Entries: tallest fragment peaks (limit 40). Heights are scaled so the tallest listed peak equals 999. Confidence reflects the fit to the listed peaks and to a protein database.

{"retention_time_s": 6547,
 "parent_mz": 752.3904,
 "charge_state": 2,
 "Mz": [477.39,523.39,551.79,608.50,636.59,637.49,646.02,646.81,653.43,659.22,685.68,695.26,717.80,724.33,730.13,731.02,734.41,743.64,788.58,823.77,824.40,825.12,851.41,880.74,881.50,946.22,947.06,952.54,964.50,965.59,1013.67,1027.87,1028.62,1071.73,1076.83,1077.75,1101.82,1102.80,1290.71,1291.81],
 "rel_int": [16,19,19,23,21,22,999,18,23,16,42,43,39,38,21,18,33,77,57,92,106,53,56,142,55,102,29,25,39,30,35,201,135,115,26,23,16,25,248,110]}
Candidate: [Carbamidomethyl]-GVPQIEVSFDIDK
Match confidence: 75%
Next best: LGANAILGVSMAC[Carbamidomethyl]AR, probability 10%
Matched peaks, taking the likeliest candidate:
ion	m/z
y5	637.49
y6	724.33
y8	952.54
y11	1290.71
y11++	646.02
a6	653.43
p-H2O++	743.64
y11 isotope	1291.81

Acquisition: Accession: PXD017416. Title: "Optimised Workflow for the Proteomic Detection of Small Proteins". The sample is from Bacillus subtilis subsp. subtilis str. 168. Cells sonicated; optional small-protein enrichment on 8.5 nm pore styrene-divinylbenzene resin; TCEP/iodoacetamide; digestion with trypsin, Lys-C or Arg-C (RapiGest in main experiment); C18 tips; nanoLC C18 20 cm; top20 CID on Orbitrap Elite or top10 HCD on Q Exactive. The sample: strain: 168 trp+; material: cells; extract: trypsin digest; method: LTQ Orbitrap Elite, CID. Protease used: trypsin. Fragmentation was done with CID. Fragment tolerance: 0.5 m/z.